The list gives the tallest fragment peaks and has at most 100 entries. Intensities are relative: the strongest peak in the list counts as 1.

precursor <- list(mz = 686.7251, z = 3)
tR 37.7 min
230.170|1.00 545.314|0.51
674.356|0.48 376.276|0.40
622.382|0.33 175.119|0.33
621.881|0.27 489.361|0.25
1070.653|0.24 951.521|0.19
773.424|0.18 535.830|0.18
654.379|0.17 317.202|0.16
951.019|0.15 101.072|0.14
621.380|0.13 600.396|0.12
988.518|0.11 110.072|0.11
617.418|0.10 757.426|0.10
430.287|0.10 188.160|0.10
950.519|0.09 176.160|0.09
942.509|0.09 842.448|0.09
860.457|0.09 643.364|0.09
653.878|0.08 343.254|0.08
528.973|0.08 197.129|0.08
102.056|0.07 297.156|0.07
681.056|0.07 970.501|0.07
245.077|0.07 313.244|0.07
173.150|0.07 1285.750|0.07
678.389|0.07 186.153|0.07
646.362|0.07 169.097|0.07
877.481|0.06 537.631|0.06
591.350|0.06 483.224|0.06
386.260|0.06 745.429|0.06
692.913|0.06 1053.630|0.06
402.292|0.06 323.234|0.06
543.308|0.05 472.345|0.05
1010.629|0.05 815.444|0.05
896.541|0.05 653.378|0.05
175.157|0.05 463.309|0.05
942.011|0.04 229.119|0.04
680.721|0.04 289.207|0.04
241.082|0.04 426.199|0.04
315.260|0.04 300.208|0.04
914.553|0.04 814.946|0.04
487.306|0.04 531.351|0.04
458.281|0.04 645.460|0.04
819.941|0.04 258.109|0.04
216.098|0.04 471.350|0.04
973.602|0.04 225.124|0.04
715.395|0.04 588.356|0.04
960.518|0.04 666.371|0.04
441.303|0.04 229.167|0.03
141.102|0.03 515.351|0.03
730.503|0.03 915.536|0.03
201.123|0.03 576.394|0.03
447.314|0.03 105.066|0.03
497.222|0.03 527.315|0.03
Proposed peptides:
  [TMT6plex]-SLDEVSQPAQELK[TMT6plex]R (secure, 99%)
Chemical formula: C83[13C]8H154N22[15N]2O29
Theoretical neutral mass: 2057.1523 Da
Explained intensity: 51%
Protein: Collagen alpha-3(VI) chain (Col6a3, E9PWQ3)
Location: 560-573
Labelled peaks:
* 101.072 = Imm-Q
* 102.056 = Imm-E
* 175.119 = y1
* 230.170 = intact tag
* 289.207 = a1
* 297.156 = int. QPA
* 317.202 = b1
* 323.234 = y3++
* 402.292 = a2
* 426.199 = int. PAQE
* 430.287 = b2
* 487.306 = y6++
* 515.351 = y2-NH3
* 527.315 = y7-NH3++
* 535.830 = y7++
* 545.314 = b3
* 591.350 = y8-NH3++
* 600.396 = int. ELK[TMT6plex]
* 645.460 = y3
* 646.362 = a4
* 674.356 = b4
* 680.721 = precursor-H2O+++
* 681.056 = precursor-NH3+++
* 692.913 = y10++
* 745.429 = a5
* 757.426 = y11++
* 773.424 = b5
* 814.946 = y12++
* 815.444 = y12++ iso1
* 842.448 = b6-H2O
* 860.457 = b6
* 896.541 = int. PAQELK[TMT6plex]
* 960.518 = a7
* 970.501 = b7-H2O
* 973.602 = y6
* 988.518 = b7
* 1053.630 = y7-NH3
* 1070.653 = y7
* 1285.750 = y9

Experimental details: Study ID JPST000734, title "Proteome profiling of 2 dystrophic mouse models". Taxonomy: Mus musculus. Sample details: strain: C57BL/6 background; material: tibialis anterior muscle; health: mixed: healthy and Duchenne muscular dystrophy models; time: 16 weeks of age; multiplexed genotypes: wild type, mdx, mdx52 (3 mice each); fraction: IEF fraction 60. Proteins were digested with trypsin. Spectra were recorded on Q Exactive using HCD fragmentation.